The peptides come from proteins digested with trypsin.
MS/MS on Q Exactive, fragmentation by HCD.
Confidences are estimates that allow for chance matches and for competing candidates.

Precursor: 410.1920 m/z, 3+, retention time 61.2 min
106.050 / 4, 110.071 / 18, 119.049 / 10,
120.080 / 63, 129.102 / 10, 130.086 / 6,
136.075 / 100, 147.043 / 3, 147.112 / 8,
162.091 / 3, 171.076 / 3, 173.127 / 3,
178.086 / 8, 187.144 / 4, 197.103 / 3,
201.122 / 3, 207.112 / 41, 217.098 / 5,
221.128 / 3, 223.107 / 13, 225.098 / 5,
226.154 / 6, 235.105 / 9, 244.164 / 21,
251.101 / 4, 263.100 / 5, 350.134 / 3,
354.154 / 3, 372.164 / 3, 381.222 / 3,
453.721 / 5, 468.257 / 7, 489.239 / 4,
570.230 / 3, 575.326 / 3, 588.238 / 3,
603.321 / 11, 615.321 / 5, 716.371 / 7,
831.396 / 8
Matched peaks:
  147.112 y1 +K
  244.164 y2 +P
  381.222 y3 +H
  468.257 y4 +S
  615.321 y5 +F
  716.371 y6 +T
  831.396 y7 +D
  251.101 b2 +YS
  129.102 y1-H2O
  130.086 y1-NH3
  226.154 y2-H2O
  223.107 a2
  197.103 int. SH-CO
  207.112 int. SF-CO
  217.098 int. SF-H2O
  225.098 int. SH
  235.105 int. SF
  263.100 int. FD
  350.134 int. SFD
  354.154 int. FSH-H2O
  372.164 int. FSH
  110.071 imm H
  120.080 imm F
  136.075 imm Y
Proposed sequence: YSFDTFSHPK
Probability correct: 99%
Mods: none
Error: -1.5 ppm
Matched intensity: 84%
Bond coverage: 8 of 9
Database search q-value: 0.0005
Measured neutral mass: 1227.554 Da
Residues whose order the peaks leave open: Y1-S2